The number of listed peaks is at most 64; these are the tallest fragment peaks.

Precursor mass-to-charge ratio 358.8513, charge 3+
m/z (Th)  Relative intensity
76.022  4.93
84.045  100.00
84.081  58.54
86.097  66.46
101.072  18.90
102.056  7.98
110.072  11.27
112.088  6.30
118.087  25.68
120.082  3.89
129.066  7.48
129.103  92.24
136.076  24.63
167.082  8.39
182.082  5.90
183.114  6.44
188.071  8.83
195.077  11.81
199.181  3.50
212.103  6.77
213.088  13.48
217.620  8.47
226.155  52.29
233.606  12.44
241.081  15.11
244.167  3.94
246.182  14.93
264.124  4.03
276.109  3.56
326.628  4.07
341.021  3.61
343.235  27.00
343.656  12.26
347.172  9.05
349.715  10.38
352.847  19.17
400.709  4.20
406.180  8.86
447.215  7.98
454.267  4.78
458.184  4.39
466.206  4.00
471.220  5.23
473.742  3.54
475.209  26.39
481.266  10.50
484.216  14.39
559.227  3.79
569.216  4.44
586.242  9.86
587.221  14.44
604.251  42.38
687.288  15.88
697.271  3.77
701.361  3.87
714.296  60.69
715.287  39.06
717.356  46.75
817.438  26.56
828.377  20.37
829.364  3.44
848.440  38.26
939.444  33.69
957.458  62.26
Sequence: QESRCQPKV (confidence 99%)
Modified residues: none; Formula: C43H75N15O15S; Theoretical neutral mass: 1073.5288 Da; Precursor mass error: +3.1 ppm; Explained intensity: 53%; Backbone bonds with an ion: 6 of 8; Protein: Cyclin-G1 (CCNG1, P51959); Protein positions: 23-31; Species: Homo sapiens; Order taken from the database: S3-C5
Fragment annotation:
118.09  y1
246.18  y2
343.24  y3
817.44  y7
473.74  y8 2+
604.25  b5
829.36  b7
957.46  b8
454.27  y4-NH3
400.71  y7-NH3 2+
241.08  b2-NH3
484.22  b4-NH3
586.24  b5-H2O
587.22  b5-NH3
714.30  b6-H2O
715.29  b6-NH3
406.18  b7-H2O 2+
939.44  b8-H2O
101.07  a1
352.85  precursor-H2O 3+
475.21  int SRCQ
84.05  E-H2O immonium
84.08  K-NH3 immonium
102.06  E immonium
112.09  R-NH3 immonium

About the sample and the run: Material from Homo sapiens was analysed. Conditions of this sample: extract: MHC class I immunoprecipitated peptides. Enzyme field: none; sample not digested. The instrument used was orbitrap.